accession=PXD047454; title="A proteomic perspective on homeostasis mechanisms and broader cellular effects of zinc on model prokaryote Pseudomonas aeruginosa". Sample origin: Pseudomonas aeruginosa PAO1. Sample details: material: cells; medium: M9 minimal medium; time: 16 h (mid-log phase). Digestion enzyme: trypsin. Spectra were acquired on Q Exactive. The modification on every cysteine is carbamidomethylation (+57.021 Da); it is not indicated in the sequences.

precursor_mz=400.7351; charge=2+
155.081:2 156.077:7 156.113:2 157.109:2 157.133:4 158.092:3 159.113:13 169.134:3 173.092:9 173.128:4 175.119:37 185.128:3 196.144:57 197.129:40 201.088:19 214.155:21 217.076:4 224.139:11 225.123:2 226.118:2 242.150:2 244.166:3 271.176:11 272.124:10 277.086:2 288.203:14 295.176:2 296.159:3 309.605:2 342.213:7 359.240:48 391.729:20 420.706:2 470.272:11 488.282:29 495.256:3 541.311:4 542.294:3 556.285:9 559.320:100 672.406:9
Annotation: y5 (559.320) | y3 (359.240) | y1 (175.119) | y4 (488.282) | a2 (214.155) | precursor-H2O++ (391.729) | internal AE (201.088) | y2 (288.203) | b2-H2O (224.139) | y2-NH3 (271.176) | y4-H2O (470.272) | internal AEA (272.124) | internal AE-CO (173.092) | y6 (672.406) | y3-NH3 (342.213) | internal IA-CO (157.133) | y5-H2O (541.311) | b5-H2O (495.256) | y5-NH3 (542.294) | b3-NH3 (296.159) | y1-NH3 (158.092) | internal IA (185.128) | b2-NH3 (225.123) | b3-H2O (295.176) | b2 (242.150) | y1-H2O (157.109)
Possible identities:
- QIAEAIR (prob. 0.98)
Modifications: none | Formula: C34H61N11O11 | Calculated mass: 799.4552 Da | Matched intensity: 72% | Bonds covered: 6 of 6 | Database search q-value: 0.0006 | Protein match: Adenylosuccinate lyase (purB, Q9I0K9) | Location: 149-155 | Observed mass: 799.456 Da | Order not fixed by the main ion series: none